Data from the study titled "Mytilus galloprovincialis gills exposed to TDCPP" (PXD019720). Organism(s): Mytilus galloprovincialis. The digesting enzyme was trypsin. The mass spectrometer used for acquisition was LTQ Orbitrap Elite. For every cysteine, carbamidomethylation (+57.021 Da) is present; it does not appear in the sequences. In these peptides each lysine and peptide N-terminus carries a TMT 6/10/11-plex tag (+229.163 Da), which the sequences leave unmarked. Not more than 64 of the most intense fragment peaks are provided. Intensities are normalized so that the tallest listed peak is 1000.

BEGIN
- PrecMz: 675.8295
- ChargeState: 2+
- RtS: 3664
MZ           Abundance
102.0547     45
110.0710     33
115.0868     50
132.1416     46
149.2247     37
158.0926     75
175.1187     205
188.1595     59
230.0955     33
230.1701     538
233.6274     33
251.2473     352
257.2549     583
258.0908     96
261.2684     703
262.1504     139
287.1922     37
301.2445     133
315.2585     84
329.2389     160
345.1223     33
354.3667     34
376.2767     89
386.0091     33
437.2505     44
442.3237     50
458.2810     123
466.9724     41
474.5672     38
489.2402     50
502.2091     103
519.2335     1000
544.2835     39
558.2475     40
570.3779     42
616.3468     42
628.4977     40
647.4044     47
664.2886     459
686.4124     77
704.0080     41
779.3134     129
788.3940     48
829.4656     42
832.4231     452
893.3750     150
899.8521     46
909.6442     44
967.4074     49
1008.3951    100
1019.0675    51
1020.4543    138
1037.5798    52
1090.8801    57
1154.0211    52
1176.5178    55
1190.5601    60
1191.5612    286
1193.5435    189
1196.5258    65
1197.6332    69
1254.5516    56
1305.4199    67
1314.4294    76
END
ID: IDGTTDPCSR, 0.99
Modifications: only the fixed ones
Chemical formula: C51[13C]4H92N15[15N]O21S
Calculated mass: 1349.6448 Da
Precursor error: -0.3 ppm
Explained intensity: 37%
Cleavages seen: 6 of 9
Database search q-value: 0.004
From protein: Uncharacterized protein (MGAL_10B093466, A0A8B6BXC1)
Taxon: Mytilus galloprovincialis
Residues whose order the peaks leave open: G3-T4, T5-D6, P7-C8
Peak labels: 175.1187 is y1+ | 262.1504 is y2+ | 519.2335 is y4+ | 893.3750 is y8+ | 1008.3951 is y9+ | 458.2810 is b2+ | 616.3468 is b4+ | 832.4231 is b6+ | 158.0926 is y1-NH3+ | 502.2091 is y4-NH3+ | 315.2585 is a1+ | 345.1223 is internal PCS | 230.1701 is whole tag